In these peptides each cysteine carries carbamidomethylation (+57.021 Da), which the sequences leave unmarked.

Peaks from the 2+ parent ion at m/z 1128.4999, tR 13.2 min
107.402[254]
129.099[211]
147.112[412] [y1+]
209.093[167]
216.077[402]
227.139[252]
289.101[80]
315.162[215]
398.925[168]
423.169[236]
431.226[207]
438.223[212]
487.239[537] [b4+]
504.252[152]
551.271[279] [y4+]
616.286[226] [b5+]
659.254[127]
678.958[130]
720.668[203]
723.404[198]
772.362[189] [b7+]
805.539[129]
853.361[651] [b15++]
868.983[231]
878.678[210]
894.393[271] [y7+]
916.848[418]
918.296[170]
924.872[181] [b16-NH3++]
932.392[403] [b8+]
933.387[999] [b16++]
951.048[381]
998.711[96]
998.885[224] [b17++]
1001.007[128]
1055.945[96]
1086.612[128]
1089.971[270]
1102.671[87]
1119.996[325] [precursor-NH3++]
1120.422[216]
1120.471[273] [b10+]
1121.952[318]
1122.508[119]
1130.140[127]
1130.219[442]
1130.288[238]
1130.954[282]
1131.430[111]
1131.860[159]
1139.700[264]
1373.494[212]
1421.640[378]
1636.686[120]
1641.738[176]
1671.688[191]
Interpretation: CLRGEGVCSTQNSQQCMLK 90%
PTMs: only the fixed ones
Theoretical neutral mass: 2254.9915 Da
Precursor error: -2.8 ppm
Backbone bonds with an ion: 10 of 18
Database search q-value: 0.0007
Protein: Acrosomal vesicle protein 1 (ACRV1, A0A3Q2I040)
Protein's organism: Equus caballus

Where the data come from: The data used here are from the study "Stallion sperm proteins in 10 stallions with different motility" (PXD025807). The origin of the sample is Equus caballus. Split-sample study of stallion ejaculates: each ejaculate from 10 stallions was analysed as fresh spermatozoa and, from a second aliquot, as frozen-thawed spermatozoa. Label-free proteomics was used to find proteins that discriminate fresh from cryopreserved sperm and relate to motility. Conditions of this sample: material: spermatozoa; method: reversed-phase UHPLC, positive ESI, Q-TOF, auto MS/MS, label-free. Digested with trypsin. For these spectra the fragmentation method was CID.